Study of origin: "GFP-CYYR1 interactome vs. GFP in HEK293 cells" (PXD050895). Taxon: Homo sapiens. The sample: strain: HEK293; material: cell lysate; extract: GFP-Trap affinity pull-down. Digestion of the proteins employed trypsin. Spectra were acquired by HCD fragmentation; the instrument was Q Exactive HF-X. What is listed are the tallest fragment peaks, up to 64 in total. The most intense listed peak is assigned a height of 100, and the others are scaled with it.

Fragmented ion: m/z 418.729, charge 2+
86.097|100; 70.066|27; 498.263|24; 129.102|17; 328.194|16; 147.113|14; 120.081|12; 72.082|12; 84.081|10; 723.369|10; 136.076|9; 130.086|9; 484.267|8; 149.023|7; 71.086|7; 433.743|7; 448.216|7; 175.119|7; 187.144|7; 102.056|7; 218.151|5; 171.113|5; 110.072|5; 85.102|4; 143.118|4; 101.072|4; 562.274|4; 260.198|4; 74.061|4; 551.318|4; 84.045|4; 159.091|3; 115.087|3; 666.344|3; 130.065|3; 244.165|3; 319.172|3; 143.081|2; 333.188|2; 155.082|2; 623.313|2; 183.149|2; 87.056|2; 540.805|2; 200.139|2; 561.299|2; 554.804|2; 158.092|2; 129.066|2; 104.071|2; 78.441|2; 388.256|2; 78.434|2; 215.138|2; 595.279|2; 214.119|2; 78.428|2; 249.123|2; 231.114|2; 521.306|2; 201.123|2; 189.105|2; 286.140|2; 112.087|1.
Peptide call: LGDYGLAK
Match probability: 0.99
Close rivals: n/a
Mods: none
Formula: C38H61N9O12
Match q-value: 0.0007
Source protein: Serine/threonine-protein kinase Nek9 (NEK9, Q8TD19)
Protein positions: 192-199
Stretches of unproven order: G5-L6
Ions assigned: 84.08 [Imm-K-NH3]; 86.10 [Imm-L/I]; 129.10 [y1-H2O]; 130.09 [y1-NH3]; 136.08 [Imm-Y]; 143.12 [a2]; 147.11 [y1]; 171.11 [b2]; 200.14 [y2-H2O]; 201.12 [y2-NH3]; 218.15 [y2]; 286.14 [b3]; 388.26 [y4]; 551.32 [y5]; 666.34 [y6]; 723.37 [y7]